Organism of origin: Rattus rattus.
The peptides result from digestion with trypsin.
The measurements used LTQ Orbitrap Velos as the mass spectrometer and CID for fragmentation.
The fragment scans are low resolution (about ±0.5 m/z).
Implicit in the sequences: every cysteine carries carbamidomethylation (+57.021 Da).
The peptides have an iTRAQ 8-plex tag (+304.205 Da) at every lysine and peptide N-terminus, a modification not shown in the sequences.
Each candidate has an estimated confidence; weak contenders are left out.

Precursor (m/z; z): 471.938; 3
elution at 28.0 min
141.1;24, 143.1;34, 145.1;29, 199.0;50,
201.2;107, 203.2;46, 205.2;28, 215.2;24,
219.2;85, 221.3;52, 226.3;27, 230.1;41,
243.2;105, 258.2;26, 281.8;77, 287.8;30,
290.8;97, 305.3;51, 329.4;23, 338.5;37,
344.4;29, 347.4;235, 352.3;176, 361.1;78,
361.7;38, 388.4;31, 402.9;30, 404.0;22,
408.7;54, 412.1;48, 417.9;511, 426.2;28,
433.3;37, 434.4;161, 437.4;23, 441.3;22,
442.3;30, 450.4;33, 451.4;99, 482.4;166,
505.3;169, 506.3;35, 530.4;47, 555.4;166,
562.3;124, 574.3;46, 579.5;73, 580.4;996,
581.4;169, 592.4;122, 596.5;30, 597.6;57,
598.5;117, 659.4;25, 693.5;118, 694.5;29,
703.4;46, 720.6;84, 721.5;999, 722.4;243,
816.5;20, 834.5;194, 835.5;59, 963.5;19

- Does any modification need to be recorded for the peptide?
  No.

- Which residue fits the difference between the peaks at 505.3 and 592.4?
  Gap: 87.1 | Match: serine (S) | Residue mass: 87.0

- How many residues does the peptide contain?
  Residue count: 7.

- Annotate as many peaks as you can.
  721.5: b(4) | 580.4: y(2) | 417.9: b(5)(2+) | 722.4: b(4) 13C | 347.4: y(3)(2+) | 834.5: b(5) | 352.3: b(4)-H2O(2+) | 505.3: b(2) | 581.4: y(2) 13C | 482.4: b(6)(2+) | 434.4: b(1) | 592.4: b(3) | 693.5: y(3) | 451.4: y(1) | 290.8: y(2)(2+) | 835.5: b(5) 13C | 412.1: y(4)(2+) | 703.4: b(4)-H2O | 574.3: b(3)-H2O | 433.3: y(1)-H2O | 506.3: b(2) 13C | 694.5: y(3) 13C | 816.5: b(5)-H2O | 963.5: b(6)

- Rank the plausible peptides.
  EASELEK
Match probability: 0.99

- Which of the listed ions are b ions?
  b1, b2, b3, b4, b5 and b6.

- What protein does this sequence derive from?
  Zinc finger protein 512 (Zfp512, A0A8I6A0X6, Rattus norvegicus), residues 281 to 287.

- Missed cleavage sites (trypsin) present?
  None present.

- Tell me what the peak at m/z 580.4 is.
  The signal at m/z 580.4 corresponds to y(2), namely the last 2 residues (EK), charge 1+.